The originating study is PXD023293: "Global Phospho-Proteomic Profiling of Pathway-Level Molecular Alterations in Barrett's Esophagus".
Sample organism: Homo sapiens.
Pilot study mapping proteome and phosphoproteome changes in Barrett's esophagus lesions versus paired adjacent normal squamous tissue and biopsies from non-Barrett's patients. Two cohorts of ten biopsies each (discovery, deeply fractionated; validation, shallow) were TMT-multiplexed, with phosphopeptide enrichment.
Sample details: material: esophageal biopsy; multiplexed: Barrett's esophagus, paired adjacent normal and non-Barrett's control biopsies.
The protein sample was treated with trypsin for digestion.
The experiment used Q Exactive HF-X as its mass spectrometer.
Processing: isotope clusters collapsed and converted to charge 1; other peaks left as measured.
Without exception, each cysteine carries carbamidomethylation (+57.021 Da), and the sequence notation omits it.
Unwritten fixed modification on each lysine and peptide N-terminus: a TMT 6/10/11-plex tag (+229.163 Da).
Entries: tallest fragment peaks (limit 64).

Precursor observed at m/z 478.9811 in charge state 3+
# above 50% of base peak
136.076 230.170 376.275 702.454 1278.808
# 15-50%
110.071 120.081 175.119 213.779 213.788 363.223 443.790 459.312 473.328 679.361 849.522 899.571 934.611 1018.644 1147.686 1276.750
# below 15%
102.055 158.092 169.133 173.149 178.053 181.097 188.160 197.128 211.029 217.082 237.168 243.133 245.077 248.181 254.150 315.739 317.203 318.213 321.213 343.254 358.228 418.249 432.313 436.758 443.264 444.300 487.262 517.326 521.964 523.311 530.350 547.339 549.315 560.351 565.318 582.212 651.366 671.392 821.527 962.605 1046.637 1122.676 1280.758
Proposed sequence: AGVHVRIPK
Match confidence: highly likely, 90%
Also possible: n/a
Chemical formula: C60[13C]8H117N17[15N]2O14 | Theoretical neutral mass: 1433.9236 Da | Error: -1.5 ppm | Share of listed intensity explained: 28% | Backbone bonds with an ion: 4 of 8 | Stretches of unproven order: A1-G2, V3-R6
Peaks accounted for:
- y1, 376.275
- y2, 473.328
- y2^2+, 237.168
- b2, 358.228
- b6, 849.522
- b7, 962.605
- a6, 821.527
- a7, 934.611
- imm H, 110.071
- intact tag, 230.170